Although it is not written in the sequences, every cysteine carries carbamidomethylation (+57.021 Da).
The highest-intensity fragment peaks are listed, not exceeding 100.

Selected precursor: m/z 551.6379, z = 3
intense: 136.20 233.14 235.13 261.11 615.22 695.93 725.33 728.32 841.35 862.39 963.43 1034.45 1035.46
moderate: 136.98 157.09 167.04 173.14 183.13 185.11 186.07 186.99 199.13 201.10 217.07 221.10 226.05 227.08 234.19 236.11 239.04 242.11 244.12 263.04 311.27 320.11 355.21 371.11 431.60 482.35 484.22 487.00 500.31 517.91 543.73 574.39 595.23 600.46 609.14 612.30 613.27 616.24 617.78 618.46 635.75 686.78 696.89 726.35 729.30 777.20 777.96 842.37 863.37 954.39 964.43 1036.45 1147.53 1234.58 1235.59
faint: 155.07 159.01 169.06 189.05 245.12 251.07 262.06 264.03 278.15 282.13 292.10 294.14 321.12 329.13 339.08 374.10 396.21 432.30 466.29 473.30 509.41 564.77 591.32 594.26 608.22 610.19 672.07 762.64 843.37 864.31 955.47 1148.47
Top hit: VYGVSLATHLQELGR[Label:13C(6)15N(4)] (almost certain, 99%)
PTMs: a heavy SILAC label on R15
Formula: C67[13C]6H119N17[15N]4O22
Calculated monoisotopic mass: 1651.8921 Da
Backbone bonds with an ion: 13 of 14
Observed mass: 1651.892 Da
Peak assignments: a2 235.13, y8 963.43, y7 862.39, y9 1034.45, y13(2+) 695.93, y6 725.33, y9 13C 1035.46, imm. Y 136.20, y5 612.30, y1 185.11, y8 13C 964.43, y8(2+) 482.35, y7(2+) 431.60, y9(2+) 517.91, y11(2+) 617.78, y7 13C 863.37, y3 355.21, b3 320.11, b2 263.04, y11 1234.58, y6 13C 726.35, y10(2+) 574.39, y4 484.22, y2 242.11, y11 13C 1235.59, y1-18 167.04, y5-17 595.23, y10 1147.53, y5 13C 613.27, b8(2+) 396.21, y5-18 594.26, a6 591.32, y10 13C 1148.47, y8-18(2+) 473.30, a3 292.10

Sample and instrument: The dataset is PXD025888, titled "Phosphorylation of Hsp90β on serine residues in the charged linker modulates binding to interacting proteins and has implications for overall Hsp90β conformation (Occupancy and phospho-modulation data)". Sample source (organism): Homo sapiens. These spectra were measured on Orbitrap Fusion. Expect fragment mass errors of up to 0.5 m/z.